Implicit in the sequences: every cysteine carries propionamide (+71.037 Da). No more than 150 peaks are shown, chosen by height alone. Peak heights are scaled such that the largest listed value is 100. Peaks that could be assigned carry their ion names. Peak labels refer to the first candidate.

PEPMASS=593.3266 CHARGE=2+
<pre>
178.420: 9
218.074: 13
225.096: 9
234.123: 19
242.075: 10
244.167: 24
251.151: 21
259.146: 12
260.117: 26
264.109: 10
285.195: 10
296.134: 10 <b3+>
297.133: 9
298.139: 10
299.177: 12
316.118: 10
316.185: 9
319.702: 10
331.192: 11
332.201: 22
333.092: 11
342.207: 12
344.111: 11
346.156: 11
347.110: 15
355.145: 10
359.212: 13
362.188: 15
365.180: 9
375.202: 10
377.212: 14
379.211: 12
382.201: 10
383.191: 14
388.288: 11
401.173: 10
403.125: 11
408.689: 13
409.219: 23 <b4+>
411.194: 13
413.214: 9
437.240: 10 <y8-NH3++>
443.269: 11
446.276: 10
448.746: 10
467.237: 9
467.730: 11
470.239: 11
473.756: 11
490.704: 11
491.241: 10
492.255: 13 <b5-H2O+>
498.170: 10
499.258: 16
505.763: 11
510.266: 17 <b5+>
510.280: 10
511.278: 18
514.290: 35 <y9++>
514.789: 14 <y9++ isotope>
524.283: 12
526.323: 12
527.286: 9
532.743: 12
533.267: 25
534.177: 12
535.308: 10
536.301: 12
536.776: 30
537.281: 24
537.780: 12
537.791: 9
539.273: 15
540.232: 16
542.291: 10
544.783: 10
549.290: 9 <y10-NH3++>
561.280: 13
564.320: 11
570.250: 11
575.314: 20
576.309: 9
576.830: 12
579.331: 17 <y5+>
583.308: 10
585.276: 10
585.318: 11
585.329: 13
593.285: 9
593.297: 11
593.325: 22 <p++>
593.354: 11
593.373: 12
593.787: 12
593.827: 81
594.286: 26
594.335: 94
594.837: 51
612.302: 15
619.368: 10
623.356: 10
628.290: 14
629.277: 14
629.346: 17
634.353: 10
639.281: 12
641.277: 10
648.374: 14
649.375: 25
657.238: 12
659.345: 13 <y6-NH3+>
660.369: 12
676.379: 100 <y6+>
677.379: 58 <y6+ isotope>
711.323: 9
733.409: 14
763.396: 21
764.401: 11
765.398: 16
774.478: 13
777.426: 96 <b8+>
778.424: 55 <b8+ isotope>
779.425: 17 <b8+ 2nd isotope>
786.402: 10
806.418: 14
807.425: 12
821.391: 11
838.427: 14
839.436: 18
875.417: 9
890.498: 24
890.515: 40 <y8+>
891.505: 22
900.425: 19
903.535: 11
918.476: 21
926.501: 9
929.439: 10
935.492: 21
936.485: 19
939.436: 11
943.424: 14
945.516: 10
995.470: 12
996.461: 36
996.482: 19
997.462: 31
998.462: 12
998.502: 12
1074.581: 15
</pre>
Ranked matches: {"ASHLTPAVYAR": "99%"}
Chemical formula: C53H84N16O15; Monoisotopic mass: 1184.6302 Da; Error: +7.1 ppm; Bond coverage: 6 of 10; From protein: Creatine kinase U-type, mitochondrial (CKMT1A, P12532); Protein positions: 64-74; Organism: Homo sapiens; Cleavage: one end was not made by the enzyme; Order not fixed by the main ion series: A1-S2, A7-V8, Y9-R11

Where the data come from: The biological material was derived from Homo sapiens. Sample details: material: cerebral cortex; clinical group: chronic traumatic encephalopathy; extract: sarkosyl-insoluble fraction. The sample was digested using trypsin. The instrument in this experiment was timsTOF Pro.